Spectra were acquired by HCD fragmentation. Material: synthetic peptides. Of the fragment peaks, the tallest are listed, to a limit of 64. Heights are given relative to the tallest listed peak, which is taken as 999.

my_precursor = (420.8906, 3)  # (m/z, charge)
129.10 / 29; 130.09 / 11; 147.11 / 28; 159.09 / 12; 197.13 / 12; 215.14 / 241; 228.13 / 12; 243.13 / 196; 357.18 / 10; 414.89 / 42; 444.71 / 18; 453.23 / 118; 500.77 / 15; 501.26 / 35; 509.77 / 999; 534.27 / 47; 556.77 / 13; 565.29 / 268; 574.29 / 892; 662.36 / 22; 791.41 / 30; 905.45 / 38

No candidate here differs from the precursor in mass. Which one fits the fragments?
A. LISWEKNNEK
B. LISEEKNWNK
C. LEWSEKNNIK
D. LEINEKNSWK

D - LEINEKNSWK. b and y ions matched to peaks: 2 for A, 3 for B, 4 for C and 9 for D.

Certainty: almost certain
Assigned peaks: 147.11 y(1); 534.27 y(4); 662.36 y(5); 791.41 y(6); 905.45 y(7); 453.23 y(7)++; 509.77 y(8)++; 574.29 y(9)++; 243.13 b(2); 129.10 y(1)-H2O; 130.09 y(1)-NH3; 444.71 y(7)-NH3++; 500.77 y(8)-H2O++; 501.26 y(8)-NH3++; 565.29 y(9)-H2O++; 215.14 a(2); 414.89 p-H2O+++; 228.13 int. IN; 357.18 int. EIN; 159.09 Imm-W